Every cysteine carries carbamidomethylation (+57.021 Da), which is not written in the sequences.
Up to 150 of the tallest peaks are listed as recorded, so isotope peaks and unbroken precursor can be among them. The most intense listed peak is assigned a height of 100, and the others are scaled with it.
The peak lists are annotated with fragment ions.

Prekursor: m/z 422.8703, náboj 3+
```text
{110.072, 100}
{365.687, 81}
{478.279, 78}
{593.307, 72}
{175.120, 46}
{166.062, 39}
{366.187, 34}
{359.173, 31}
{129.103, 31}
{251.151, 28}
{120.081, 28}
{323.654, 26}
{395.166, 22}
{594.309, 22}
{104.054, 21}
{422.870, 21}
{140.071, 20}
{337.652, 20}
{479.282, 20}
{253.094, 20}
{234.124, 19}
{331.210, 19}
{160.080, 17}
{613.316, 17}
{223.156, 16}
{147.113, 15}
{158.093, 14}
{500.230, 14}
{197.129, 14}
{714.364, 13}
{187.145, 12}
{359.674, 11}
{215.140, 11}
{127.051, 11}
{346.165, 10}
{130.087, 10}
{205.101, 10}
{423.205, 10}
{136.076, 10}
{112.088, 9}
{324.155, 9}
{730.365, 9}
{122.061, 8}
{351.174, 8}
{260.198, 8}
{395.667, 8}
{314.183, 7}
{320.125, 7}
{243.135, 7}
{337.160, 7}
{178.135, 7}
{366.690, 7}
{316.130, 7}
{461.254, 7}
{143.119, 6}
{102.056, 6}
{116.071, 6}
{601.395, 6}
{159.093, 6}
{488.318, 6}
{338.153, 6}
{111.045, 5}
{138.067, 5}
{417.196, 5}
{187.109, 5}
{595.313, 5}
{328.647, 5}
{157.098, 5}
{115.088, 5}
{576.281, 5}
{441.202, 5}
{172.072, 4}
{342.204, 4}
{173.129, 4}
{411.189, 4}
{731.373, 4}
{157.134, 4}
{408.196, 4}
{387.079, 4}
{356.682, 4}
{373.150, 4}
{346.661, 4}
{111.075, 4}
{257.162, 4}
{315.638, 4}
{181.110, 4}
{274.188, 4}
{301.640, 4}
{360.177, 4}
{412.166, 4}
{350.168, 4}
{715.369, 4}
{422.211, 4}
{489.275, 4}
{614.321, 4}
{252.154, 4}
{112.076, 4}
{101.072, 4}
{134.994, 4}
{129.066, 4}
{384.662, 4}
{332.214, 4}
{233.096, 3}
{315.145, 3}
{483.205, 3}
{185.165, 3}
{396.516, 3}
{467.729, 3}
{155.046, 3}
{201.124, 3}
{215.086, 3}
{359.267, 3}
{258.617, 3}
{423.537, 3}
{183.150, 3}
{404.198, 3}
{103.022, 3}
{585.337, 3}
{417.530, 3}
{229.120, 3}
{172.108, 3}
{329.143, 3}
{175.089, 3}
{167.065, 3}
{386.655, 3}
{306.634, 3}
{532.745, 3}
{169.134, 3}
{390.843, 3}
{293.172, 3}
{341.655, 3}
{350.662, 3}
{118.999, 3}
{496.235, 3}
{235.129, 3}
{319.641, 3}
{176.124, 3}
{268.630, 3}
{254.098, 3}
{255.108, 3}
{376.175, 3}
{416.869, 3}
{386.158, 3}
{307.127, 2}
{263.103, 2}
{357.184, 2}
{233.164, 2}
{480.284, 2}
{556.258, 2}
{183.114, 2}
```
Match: no peptide assigned
Neutral mass: 1265.589 Da

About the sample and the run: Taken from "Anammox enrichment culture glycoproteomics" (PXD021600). Organisms in this study: Candidatus Kuenenia stuttgartensis and Candidatus Brocadia sapporoensis. The study characterises the surface-layer protein glycosylation of anammox bacteria, mainly Ca. Kuenenia stuttgartiensis, using a new untargeted glycoproteomics approach that bins glycan masses from high-resolution shotgun proteomics data. Enrichment culture biomass and a gel-isolated putative surface-layer protein of Ca. Brocadia sapporoensis were analysed. Experimental condition: material: enrichment culture biomass. Enzyme used for proteolysis: trypsin. Note that the data were acquired on Q Exactive with HCD fragmentation.